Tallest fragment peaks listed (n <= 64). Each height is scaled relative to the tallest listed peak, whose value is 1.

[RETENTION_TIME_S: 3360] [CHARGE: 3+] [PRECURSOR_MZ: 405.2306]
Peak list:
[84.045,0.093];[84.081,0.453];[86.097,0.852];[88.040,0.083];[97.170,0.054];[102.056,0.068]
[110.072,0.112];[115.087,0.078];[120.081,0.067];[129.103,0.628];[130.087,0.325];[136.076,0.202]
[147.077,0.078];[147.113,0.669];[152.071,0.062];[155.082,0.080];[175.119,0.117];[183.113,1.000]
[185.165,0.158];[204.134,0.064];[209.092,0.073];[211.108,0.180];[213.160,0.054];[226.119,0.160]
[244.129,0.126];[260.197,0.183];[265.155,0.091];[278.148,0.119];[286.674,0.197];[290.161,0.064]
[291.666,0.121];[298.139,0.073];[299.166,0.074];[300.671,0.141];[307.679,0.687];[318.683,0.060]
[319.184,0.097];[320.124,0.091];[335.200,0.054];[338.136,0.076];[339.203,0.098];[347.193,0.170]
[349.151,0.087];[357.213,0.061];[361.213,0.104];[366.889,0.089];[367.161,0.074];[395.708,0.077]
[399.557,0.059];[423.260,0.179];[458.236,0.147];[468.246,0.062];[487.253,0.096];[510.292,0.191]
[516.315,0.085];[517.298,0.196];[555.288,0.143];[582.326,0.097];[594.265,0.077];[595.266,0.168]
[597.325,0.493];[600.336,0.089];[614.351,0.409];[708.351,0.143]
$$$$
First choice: DKDKLPGIAEK
Match confidence: 99%
Lower-ranked matches: -
Modified residues: none | Neutral mass: 1212.670 Da | Residues the ladder does not order: D3-K4, G7-I8, A9-E10
Assigned peaks: 84.045 = imm E-18 | 84.081 = imm K-17 | 86.097 = imm L/I | 88.040 = a1 | 102.056 = imm E | 129.103 = y1-18 | 130.087 = y1-17 | 147.113 = y1 | 155.082 = internal-PG | 226.119 = b2-18 | 244.129 = b2 | 291.666 = b5-18(2+) | 299.166 = y6-17(2+) | 300.671 = b5(2+) | 307.679 = y6(2+) | 339.203 = internal-PGIA | 347.193 = y3 | 357.213 = internal-DKL | 366.889 = y10(3+) | 399.557 = prec-17(3+) | 468.246 = internal-PGIAE | 487.253 = b4 | 517.298 = y5 | 582.326 = b5-18 | 597.325 = y6-17 | 600.336 = b5 | 614.351 = y6

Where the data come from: The sample was taken from Drosophila melanogaster. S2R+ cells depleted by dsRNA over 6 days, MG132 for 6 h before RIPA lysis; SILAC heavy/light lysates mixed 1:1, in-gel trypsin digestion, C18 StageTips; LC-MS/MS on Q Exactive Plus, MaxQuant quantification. Sample conditions: strain: S2R+; material: cells; genotype: control knockdown (lacZ dsRNA). Proteins were digested with trypsin. The instrument in this experiment was Q Exactive Plus; ions were fragmented by HCD.